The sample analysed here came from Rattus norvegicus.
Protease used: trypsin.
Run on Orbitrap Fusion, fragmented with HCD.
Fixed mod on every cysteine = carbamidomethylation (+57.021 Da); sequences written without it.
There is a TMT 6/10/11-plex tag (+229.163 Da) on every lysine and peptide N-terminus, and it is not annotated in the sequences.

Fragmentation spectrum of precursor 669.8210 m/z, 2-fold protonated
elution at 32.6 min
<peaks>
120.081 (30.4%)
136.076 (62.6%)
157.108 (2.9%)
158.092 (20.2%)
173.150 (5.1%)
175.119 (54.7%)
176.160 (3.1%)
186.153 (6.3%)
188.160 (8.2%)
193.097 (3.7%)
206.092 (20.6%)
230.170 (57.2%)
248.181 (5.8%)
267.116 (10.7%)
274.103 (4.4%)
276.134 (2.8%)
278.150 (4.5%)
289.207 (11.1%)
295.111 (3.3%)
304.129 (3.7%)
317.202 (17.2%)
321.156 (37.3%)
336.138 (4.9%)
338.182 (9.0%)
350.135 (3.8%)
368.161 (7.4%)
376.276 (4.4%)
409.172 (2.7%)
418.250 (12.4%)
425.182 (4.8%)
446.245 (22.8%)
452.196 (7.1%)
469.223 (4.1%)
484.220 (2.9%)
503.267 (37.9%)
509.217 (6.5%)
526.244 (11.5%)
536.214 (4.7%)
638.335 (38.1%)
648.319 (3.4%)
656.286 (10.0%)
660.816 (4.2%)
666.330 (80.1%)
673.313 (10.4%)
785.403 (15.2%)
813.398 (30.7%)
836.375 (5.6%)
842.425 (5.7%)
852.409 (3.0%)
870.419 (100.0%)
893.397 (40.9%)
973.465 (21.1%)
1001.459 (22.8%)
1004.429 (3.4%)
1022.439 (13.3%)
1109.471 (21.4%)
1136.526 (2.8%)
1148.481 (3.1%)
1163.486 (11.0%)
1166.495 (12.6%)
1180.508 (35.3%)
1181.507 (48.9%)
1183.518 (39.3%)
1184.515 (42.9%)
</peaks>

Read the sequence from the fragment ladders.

The precursor has m/z 669.8210 and charge 2+, which gives a neutral mass of 1337.627 Da.

y-ion ladder, read starting at the C-terminus, from H2O plus a proton (19.018):
y1 175.119: +156.101 = R
y2 338.182: +163.063 = Y
y3 469.223: +131.041 = M
y4 526.244: +57.021 = G
y5 673.313: +147.069 = F
y6 836.375: +163.062 = Y
y7 893.397: +57.022 = G
y8 1022.439: +129.042 = E
From the last y ion to the intact peptide (MH+): 316.20 = S with the terminal +229.16

Reading from the N-terminal end, the b series starts at a proton (1.007):
b1 317.202: +316.195 = S with the terminal +229.16
b2 446.245: +129.043 = E
b3 503.267: +57.022 = G
b4 666.330: +163.063 = Y
b5 813.398: +147.068 = F
b6 870.419: +57.021 = G
b7 1001.459: +131.040 = M
Remaining mass between the last b ion and MH+ - H2O: 319.17 = a gap that could be R + Y

The assignment is SEGYFGMYR, and calculation gives its mass as 1337.628 Da.

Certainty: 0.99
Assignments:
870.42,b6
666.33,b4
136.08,imm(Y)
230.17,tag ion
175.12,y1
893.40,y7
638.34,a4
503.27,b3
321.16,y2-NH3
813.40,b5
120.08,imm(F)
446.25,b2
1001.46,b7
973.47,a7
158.09,y1-NH3
317.20,b1
785.40,a5
1022.44,y8
418.25,a2
526.24,y4
289.21,a1
267.12,internal MY-CO
673.31,y5
656.29,y5-NH3
338.18,y2
368.16,internal GYF
452.20,y3-NH3
509.22,y4-NH3
842.43,a6
836.38,y6
336.14,internal FGM
425.18,internal GYFG
660.82,p-H2O(2+)
469.22,y3
350.14,internal EGY
1004.43,y8-H2O
648.32,b4-H2O
295.11,internal MY
852.41,b6-H2O
157.11,y1-H2O